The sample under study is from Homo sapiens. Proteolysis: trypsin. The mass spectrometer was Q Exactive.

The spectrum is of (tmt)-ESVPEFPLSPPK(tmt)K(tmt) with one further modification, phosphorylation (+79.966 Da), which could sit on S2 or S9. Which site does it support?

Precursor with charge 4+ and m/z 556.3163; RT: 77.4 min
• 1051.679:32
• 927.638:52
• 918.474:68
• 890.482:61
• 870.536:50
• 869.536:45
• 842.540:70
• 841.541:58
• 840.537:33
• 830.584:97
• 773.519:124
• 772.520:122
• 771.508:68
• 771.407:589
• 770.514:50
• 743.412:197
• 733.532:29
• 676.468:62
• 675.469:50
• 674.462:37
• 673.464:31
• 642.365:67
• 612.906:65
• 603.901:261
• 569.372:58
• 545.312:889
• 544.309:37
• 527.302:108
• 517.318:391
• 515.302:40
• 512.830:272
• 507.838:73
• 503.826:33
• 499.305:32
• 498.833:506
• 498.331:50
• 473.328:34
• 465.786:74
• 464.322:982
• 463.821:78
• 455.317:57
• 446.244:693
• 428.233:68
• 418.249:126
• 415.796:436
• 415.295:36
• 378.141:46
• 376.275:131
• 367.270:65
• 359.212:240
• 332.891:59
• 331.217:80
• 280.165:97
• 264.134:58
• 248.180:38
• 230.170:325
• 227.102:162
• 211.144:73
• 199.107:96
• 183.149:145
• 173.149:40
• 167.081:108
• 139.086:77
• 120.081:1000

S9, not S2, is consistent with b2 at 446.244, b3 at 545.312 and b5 at 771.407. The site turns out to be S9: (tmt)-ESVPEFPLS(ph)PPK(tmt)K(tmt).

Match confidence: 99%
Peak annotations:
120.081: immonium F
183.149: int(PL-CO)
199.107: int(PE-CO)
211.144: int(PL)
227.102: int(PE)
230.170: intact tag
331.217: a1
359.212: b1
367.270: y2++
376.275: y1
378.141: int(PLS(ph))
415.796: y3++
418.249: a2
428.233: b2-H2O
446.244: b2
455.317: int(PK(tmt))
464.322: y4++
498.833: y5-H3PO4++
517.318: a3
527.302: b3-H2O
545.312: b3
603.901: y7-H3PO4++
642.365: b4
733.532: y2
743.412: a5
771.407: b5
830.584: y3
890.482: a6
918.474: b6
927.638: y4